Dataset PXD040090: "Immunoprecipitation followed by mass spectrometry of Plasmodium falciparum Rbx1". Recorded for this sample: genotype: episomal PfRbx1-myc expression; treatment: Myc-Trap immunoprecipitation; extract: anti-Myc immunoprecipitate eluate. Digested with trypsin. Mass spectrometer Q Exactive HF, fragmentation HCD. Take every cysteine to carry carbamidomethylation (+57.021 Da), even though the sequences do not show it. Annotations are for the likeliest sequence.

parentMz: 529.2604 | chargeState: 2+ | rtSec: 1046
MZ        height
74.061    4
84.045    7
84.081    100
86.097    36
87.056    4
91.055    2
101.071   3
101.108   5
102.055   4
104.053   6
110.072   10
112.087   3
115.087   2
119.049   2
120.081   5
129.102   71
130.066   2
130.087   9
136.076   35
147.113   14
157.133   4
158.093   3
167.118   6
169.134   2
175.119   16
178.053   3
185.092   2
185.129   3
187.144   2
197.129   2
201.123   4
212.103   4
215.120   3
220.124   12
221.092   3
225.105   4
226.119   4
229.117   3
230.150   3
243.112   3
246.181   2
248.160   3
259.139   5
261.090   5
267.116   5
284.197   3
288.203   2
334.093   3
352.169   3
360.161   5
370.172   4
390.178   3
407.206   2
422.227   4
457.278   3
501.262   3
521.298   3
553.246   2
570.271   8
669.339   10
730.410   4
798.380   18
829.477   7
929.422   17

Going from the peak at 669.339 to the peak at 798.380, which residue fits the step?
The difference is 129.041, which corresponds to glutamate (E), residue mass 129.043.

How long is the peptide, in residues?
Length: 8 residues.

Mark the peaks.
[(175.119, "y1 +R"), (407.206, "y3 +MT"), (570.271, "y4 +Y"), (669.339, "y5 +V"), (798.380, "y6 +E"), (929.422, "y7 +M"), (158.093, "y1-NH3"), (259.139, "y2-NH3"), (390.178, "y3-NH3"), (553.246, "y4-NH3"), (101.108, "a1"), (360.161, "int(MEV)"), (74.061, "Imm-T"), (84.045, "Imm-E-H2O"), (84.081, "Imm-K-NH3"), (102.055, "Imm-E"), (104.053, "Imm-M"), (112.087, "Imm-R-NH3"), (136.076, "Imm-Y")]

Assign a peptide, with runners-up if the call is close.
* KMEVYMTR 99%